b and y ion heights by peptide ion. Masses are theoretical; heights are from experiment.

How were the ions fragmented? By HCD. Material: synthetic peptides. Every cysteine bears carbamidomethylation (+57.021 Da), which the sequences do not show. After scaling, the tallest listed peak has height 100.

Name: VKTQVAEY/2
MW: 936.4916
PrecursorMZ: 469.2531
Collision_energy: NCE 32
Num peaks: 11
182.081 100 y1
228.171 10 b2
278.676 2 b5++
311.124 5 y2
329.218 2 b3
382.161 2 y3
457.277 14 b4
556.345 12 b5
627.382 15 b6
756.425 13 b7
838.430 8 y7

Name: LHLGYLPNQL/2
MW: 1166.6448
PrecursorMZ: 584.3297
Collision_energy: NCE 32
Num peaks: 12
132.102 4 y1
251.150 32 b2
260.160 8 y2
364.234 18 b3
397.732 3 b7++
421.256 9 b4
471.256 24 y4
584.319 54 b5
697.403 100 b6
794.456 4 b7
908.499 14 b8
1036.557 4 b9

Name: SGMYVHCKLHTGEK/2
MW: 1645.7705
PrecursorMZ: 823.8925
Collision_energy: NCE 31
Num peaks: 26
147.113 12 y1
276.101 64 b3
276.155 6 y2
333.177 38 y3
434.225 73 y4
439.165 53 b4
538.233 19 b5
555.280 61 y9++
571.283 48 y5
604.814 30 y10++
607.284 8 b10++
657.808 7 b11++
675.292 32 b6
684.367 33 y6
686.346 30 y11++
750.840 44 b13++
780.377 7 y13++
812.462 27 y7
835.323 12 b7
963.418 25 b8
972.493 65 y8
1076.502 15 b9
1109.552 100 y9
1208.620 27 y10
1213.561 15 b10
1371.684 12 y11